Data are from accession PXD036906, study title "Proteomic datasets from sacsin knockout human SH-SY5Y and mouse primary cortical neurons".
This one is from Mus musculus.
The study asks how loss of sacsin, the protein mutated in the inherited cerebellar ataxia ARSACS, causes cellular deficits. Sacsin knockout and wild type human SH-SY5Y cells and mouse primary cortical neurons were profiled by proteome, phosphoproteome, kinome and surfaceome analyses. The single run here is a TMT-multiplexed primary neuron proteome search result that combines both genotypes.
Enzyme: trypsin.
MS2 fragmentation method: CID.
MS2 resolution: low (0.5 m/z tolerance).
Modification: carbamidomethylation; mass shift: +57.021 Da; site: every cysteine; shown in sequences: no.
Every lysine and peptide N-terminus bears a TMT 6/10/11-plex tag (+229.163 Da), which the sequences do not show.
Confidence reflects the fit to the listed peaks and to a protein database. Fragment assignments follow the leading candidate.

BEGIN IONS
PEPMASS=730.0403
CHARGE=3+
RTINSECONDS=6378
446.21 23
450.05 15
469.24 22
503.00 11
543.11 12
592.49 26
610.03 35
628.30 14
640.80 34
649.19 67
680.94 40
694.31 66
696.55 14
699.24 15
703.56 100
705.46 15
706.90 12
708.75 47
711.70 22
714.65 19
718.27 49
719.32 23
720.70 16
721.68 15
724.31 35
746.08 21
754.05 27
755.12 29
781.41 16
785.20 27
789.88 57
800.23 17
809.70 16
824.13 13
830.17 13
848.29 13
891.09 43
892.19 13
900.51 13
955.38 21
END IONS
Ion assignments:
y3 +DCR: 450.05
y4 +C: 610.03
y5 +A: 680.94
y7 +PL: 891.09
y8++ +N: 503.00
b3 +ALE: 543.11
b5 +VL: 755.12
b7 +SI: 955.38
b9++ +NN: 592.49
b10++ +N: 649.19
b13++ +PLA: 789.88
y7 isotope: 892.19
Proposed peptides:
  ALEVLSINNNPLACDCR	0.99
Modifications: only the fixed ones
Chemical formula: C88[13C]4H155N26[15N]O30S2
Calculated mass: 2187.0979 Da
Precursor error: +0.5 ppm
Neutral mass: 2187.099 Da
Residues whose order the peaks leave open: A1-E3, V4-L5, S6-I7, P11-L12, D15-R17